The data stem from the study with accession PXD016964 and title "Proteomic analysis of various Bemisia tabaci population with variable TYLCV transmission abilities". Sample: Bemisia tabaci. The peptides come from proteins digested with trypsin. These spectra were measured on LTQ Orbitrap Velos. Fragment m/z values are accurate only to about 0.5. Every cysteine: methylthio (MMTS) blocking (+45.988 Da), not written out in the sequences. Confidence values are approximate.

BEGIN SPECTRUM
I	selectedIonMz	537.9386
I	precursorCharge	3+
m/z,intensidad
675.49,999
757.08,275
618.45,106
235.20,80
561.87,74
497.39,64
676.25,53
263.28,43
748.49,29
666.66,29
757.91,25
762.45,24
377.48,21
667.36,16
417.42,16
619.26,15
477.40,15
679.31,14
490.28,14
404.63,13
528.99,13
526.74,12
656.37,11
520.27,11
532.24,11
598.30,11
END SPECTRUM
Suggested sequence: VYNLEGEKFDLER 0.99
Theoretical neutral mass: 1610.7940 Da; Precursor error: -0.0 ppm; Bonds covered: 5 of 12; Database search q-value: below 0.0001; From protein: Troponin I (BEMITA_LOCUS4324, A0A9P0G4D5); Residues: 109-121; Taxon: Bemisia tabaci; Observed mass: 1610.794 Da
Explained peaks:
m/z 235.20: a2
m/z 263.28: b2
m/z 497.39: y8^2
m/z 561.87: y9^2
m/z 618.45: y10^2
m/z 675.49: y11^2
m/z 757.08: y12^2